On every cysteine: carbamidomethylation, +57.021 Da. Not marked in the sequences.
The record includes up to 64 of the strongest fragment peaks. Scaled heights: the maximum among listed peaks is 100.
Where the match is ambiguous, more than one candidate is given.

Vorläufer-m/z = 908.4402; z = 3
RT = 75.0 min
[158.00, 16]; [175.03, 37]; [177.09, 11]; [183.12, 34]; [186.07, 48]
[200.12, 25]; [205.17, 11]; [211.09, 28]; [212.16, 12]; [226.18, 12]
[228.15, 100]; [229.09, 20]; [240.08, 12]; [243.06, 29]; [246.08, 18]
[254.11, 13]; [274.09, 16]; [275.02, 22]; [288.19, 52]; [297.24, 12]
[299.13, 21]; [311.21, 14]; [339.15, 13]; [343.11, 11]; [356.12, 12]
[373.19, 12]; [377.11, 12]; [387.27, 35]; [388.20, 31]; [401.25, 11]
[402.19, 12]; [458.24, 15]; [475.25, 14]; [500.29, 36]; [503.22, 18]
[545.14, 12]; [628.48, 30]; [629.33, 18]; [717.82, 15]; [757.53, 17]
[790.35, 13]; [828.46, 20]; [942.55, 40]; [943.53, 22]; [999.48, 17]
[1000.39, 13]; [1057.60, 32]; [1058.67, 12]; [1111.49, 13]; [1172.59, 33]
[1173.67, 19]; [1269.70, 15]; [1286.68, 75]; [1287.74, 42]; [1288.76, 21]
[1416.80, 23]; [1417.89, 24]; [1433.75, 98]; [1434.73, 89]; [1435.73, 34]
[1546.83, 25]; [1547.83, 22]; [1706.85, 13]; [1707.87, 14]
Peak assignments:
- y1, 175.03
- y2, 288.19
- y3, 387.27
- y4, 500.29
- y5, 628.48
- y6, 757.53
- y7, 828.46
- y8, 942.55
- y9, 1057.60
- y10, 1172.59
- y11, 1286.68
- y12, 1433.75
- y12^2, 717.82
- y13, 1546.83
- y14, 1706.85
- y19^2, 1111.49
- b2, 228.15
- b3, 299.13
- b4, 356.12
- b5, 503.22
- b8, 790.35
- y1-17, 158.00
- y11-17, 1269.70
- b2-17, 211.09
- b4-17, 339.15
- b10-18, 999.48
- a2, 200.12
- a5, 475.25
- y8 13C, 943.53
- b10-18 13C, 1000.39
- y9 13C, 1058.67
- y10 13C, 1173.67
- y11 13C, 1287.74
- y12 13C, 1434.73
- y13 13C, 1547.83
- y14 13C, 1707.87
Assignment: INAGFGDDLNCIFNDDNAEKLVLR
Posterior probability: 99%
Competing matches: none
PTMs: only the fixed ones | Elemental formula: C117H183N33O40S | Calculated mass: 2722.3021 Da | Precursor error: -1.2 ppm | Share of listed intensity explained: 68% | Bond coverage: 19 of 23 | Organism: Homo sapiens | Neutral mass: 2722.299 Da | Order not shown by the fragments: I1-N2, G6-D8, L9-N10

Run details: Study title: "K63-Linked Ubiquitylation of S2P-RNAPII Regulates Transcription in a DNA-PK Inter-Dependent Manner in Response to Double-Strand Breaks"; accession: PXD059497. The analysed material came from Homo sapiens. The sample: strain: U2OS; material: cell lysate immunoprecipitate; treatment: neocarzinostatin; time: 2 h; antibody: S2P-RNAPII; extract: immunoprecipitation, on-bead digestion. Proteolytic enzyme: trypsin. The spectra come from Orbitrap Fusion Lumos, and fragmentation was by HCD. Fragment tolerance: 0.5 m/z.